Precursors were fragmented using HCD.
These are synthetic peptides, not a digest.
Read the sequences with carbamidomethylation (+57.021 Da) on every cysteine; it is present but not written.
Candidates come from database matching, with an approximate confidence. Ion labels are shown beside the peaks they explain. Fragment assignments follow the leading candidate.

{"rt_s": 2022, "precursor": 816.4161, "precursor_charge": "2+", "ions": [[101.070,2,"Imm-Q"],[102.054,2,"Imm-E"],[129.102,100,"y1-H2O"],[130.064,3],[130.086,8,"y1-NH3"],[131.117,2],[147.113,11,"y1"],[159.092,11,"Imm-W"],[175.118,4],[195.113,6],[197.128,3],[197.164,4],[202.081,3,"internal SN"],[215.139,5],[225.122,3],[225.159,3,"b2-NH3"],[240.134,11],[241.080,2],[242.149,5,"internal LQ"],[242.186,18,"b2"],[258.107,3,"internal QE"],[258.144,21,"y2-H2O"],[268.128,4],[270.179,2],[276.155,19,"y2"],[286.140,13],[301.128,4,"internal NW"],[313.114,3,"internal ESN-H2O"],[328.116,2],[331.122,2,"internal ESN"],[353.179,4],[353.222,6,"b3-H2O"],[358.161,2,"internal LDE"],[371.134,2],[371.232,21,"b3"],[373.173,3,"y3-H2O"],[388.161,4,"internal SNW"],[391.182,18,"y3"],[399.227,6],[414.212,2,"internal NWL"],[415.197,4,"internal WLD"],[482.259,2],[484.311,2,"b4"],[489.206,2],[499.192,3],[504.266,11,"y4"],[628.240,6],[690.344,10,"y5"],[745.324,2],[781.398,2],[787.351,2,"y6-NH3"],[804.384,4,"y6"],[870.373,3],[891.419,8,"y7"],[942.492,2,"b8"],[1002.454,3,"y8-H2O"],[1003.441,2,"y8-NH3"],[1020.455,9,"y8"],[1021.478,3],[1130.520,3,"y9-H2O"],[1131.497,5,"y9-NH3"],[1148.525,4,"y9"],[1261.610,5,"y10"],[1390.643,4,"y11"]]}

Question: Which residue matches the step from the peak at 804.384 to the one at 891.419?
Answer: The gap comes to 87.035. The residue that fits is serine (S), residue mass 87.032.

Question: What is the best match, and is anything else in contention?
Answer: LKELQESNWLDEK (very strong)

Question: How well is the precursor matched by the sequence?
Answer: The calculated value is m/z 816.4174, and the resulting error is -1.6 ppm.

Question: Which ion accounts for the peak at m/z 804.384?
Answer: Identity of m/z 804.384: y6 - the last 6 residues (NWLDEK), charge 1+.

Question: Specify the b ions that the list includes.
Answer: b2, b3, b4 and b8.

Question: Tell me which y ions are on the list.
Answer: y1, y2, y3, y4, y5, y6, y7, y8, y9, y10 and y11.